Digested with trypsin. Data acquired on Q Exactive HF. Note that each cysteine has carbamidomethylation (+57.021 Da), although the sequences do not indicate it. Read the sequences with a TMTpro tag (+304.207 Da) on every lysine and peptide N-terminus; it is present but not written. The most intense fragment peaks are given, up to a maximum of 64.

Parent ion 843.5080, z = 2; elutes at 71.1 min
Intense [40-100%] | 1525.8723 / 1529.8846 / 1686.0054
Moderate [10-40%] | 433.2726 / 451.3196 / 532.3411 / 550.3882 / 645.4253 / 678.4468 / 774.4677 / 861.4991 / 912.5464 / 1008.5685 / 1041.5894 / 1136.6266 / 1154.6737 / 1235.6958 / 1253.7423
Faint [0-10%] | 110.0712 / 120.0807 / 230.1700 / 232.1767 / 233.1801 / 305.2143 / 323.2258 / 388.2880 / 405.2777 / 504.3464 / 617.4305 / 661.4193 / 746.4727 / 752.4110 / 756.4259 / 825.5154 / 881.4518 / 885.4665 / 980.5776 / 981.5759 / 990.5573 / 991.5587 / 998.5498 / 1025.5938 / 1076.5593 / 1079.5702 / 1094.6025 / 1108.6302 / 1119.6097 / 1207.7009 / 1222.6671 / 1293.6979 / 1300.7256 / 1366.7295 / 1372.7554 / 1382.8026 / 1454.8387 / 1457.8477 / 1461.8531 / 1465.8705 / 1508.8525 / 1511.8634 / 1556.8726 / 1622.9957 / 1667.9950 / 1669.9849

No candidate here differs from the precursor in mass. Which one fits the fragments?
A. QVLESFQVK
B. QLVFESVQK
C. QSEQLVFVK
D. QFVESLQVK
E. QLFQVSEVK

Option A: QVLESFQVK. Matched b and y ions by option: 16 for A, 8 for B, 6 for C, 8 for D and 6 for E.

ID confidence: confident, 99%
Fragment assignments:
- 1686.0054: precursor
- 433.2726: b1
- 451.3196: y1
- 1136.6266: b7
- 774.4677: b4
- 532.3411: b2
- 912.5464: y5
- 645.4253: b3
- 1235.6958: b8
- 861.4991: b5
- 550.3882: y2
- 1154.6737: y7
- 1041.5894: y6
- 1008.5685: b6
- 678.4468: y3
- 1253.7423: y8
- 825.5154: y4
- 305.2143: intact tag
- 504.3464: a2
- 405.2777: a1
- 661.4193: y3-NH3
- 1108.6302: a7
- 746.4727: a4
- 990.5573: b6-H2O
- 617.4305: a3
- 1207.7009: a8
- 980.5776: a6
- 120.0807: immonium F
- 1119.6097: b7-NH3